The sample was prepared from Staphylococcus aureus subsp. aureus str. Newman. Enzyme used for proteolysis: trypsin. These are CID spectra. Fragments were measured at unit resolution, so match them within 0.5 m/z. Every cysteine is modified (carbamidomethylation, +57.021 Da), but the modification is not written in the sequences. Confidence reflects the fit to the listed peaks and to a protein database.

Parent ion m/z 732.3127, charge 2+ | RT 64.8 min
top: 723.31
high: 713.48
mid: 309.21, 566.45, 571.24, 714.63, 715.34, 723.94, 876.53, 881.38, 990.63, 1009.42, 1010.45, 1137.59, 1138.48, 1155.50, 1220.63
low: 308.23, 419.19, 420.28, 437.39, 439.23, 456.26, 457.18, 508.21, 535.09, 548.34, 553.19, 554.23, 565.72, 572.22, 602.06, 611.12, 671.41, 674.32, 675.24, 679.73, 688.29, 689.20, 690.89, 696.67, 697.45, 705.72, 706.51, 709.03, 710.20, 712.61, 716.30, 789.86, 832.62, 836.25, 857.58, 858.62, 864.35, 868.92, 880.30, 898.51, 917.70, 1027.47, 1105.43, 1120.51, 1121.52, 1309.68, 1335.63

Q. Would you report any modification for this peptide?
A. Yes. To report: a heavy SILAC label on K12.

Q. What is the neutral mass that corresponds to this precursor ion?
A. 1462.611 Da, calculated as (m/z − 1.00728) × 2.

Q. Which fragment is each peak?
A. 309.21 y3 +PGK[+8.0142], 437.39 y4 +Q, 566.45 y5 +E, 713.48 y6 +F, 876.53 y7 +Y, 990.63 y8 +N, 1220.63 y10 +DD, 1335.63 y11 +D, 1027.47 b8, 1155.50 b9 +Q, 420.28 y4-NH3, 456.26 b4-H2O, 571.24 b5-NH3, 881.38 b7-NH3, 1009.42 b8-H2O, 1137.59 b9-H2O, 723.31 precursor-H2O²⁺, 572.22 b5-NH3+i, 714.63 y6+i

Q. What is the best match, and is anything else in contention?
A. QDDDNYFEQPGK[+8.0142]
Estimated probability: 0.99

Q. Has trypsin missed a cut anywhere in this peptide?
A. No, none.

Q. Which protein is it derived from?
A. Catalase-like protein (katB, Q9L4S2), residues 421 to 432; number of other genes with the same peptide: 7.

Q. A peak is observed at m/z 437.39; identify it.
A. The annotation at m/z 437.39 is y4, which stands for the last 4 residues (QPGK), charge 1+.